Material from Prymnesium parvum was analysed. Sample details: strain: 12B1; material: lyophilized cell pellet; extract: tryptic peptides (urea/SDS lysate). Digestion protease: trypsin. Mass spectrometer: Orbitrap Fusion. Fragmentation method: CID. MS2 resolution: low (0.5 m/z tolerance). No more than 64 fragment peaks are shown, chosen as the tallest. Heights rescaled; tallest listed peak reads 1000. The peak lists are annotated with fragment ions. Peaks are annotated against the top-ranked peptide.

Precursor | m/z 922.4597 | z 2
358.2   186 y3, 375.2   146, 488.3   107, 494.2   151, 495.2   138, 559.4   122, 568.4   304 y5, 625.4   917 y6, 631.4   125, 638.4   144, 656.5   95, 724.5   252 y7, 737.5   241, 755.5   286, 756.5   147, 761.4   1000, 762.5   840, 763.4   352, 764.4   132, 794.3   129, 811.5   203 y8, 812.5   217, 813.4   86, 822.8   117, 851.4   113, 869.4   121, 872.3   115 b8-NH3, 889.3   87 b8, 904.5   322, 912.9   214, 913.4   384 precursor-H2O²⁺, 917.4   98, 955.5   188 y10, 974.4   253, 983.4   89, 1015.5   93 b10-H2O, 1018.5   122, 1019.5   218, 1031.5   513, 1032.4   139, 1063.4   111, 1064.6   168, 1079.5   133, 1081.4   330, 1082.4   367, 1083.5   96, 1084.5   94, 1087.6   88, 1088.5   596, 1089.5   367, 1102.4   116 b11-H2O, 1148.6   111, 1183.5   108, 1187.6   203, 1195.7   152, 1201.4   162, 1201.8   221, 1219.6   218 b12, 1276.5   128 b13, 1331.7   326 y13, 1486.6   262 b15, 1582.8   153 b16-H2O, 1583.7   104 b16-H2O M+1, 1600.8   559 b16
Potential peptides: {"ANITLSC(cam)EGSSVGPLNPK": 0.99}
Molecular formula: C77H130N22O28S
Calculated monoisotopic mass: 1842.9146 Da
Precursor mass error: -5.3 ppm
Share of listed intensity explained: 31%
Backbone bonds with an ion: 8 of 17
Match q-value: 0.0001
Neutral mass: 1842.905 Da